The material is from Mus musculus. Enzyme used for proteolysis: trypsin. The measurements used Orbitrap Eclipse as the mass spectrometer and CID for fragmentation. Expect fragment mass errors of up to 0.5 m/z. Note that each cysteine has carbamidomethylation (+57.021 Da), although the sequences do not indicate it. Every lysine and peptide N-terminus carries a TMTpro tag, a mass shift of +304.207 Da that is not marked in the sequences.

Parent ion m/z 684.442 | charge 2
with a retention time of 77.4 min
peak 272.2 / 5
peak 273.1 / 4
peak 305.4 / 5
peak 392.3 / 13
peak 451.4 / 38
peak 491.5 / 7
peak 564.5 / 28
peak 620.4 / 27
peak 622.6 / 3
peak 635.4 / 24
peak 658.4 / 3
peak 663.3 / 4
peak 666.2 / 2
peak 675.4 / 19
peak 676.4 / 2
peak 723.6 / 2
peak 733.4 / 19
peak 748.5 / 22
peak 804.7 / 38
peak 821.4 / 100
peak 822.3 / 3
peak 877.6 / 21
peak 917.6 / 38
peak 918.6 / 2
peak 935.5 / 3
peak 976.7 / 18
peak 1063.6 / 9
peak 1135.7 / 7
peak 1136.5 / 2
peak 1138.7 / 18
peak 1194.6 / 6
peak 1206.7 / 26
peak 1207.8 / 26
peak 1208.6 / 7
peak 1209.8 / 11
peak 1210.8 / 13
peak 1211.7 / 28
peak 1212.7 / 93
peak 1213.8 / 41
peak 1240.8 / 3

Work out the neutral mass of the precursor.
1366.869 Da, from (m/z − 1.00728) × 2.

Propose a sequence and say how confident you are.
SVELALK (very strong, 99%)

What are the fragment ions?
{"451.4": "y(1)+", "564.5": "y(2)+", "635.4": "y(3)+", "748.5": "y(4)+", "877.6": "y(5)+", "976.7": "y(6)+", "392.3": "b(1)+", "491.5": "b(2)+", "620.4": "b(3)+", "733.4": "b(4)+", "804.7": "b(5)+", "917.6": "b(6)+", "675.4": "p-H2O++", "918.6": "b(6)+ iso1"}

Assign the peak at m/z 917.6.
The peak at m/z 917.6 is b(6)+: the first 6 residues (SVELAL), charge 1+.